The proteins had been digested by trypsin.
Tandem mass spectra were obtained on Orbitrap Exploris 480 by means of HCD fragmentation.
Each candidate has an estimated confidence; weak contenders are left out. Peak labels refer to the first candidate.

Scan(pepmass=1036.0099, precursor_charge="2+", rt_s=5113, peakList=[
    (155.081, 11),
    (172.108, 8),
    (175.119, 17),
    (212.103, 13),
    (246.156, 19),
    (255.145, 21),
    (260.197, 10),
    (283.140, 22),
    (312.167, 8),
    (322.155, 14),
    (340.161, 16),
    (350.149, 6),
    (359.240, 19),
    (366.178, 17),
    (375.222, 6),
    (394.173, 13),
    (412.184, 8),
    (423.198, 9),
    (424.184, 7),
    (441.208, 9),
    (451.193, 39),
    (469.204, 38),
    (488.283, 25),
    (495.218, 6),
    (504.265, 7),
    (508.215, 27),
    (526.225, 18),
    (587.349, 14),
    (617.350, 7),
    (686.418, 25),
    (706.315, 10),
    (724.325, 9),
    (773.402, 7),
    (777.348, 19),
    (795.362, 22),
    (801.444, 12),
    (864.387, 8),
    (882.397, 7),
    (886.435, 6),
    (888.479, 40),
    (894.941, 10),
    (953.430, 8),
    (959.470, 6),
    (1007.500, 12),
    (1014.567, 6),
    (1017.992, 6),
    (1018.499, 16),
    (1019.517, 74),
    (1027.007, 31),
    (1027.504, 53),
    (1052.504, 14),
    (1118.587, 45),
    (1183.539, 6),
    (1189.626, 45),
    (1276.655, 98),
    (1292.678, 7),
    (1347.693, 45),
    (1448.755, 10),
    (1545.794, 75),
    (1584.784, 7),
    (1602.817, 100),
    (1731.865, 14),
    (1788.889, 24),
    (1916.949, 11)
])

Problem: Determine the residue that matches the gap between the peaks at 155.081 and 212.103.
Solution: Taking the difference yields 57.022, in agreement with glycine (G), residue mass 57.021.

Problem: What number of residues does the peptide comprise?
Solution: It has 22 residues.

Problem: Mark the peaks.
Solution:
y_16: 1602.817
y_12: 1276.655
y_15: 1545.794
y_9: 1019.517
precursor-NH3++: 1027.504
y_13: 1347.693
y_10: 1118.587
y_11: 1189.626
y_8: 888.479
b_6-H2O: 451.193
b_6: 469.204
precursor-H2O++: 1027.007
b_7-H2O: 508.215
y_4: 488.283
y_6: 686.418
y_18: 1788.889
b_10: 795.362
b_4: 283.140
a_4: 255.145
y_2: 246.156
b_10-H2O: 777.348
y_3: 359.240
b_7: 526.225
y_1: 175.119
b_5: 340.161
y_5: 587.349
y_17: 1731.865
b_13: 1052.504
b_3: 212.103
y_21++: 1007.500
y_7: 801.444
y_20: 1916.949
b_2: 155.081
b_9-H2O: 706.315
y_18++: 894.941
a_6: 441.208
b_9: 724.325
a_5: 312.167
b_12: 953.430
PGAGE internal: 412.184
b_11-H2O: 864.387
b_11: 882.397
y_15++: 773.402
b_14: 1183.539
y_18-NH3++: 886.435

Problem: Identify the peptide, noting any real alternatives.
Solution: GPGAGEGPTASAVMSDVVEIAR
Probability correct: 99%
Probable second peptide in the scan: WYADDKDYGNLLLEDLK [z=2] - y_2 260.197, b_2 350.149, y_3 375.222, y_4 504.265, y_5 617.350, y_11 1292.678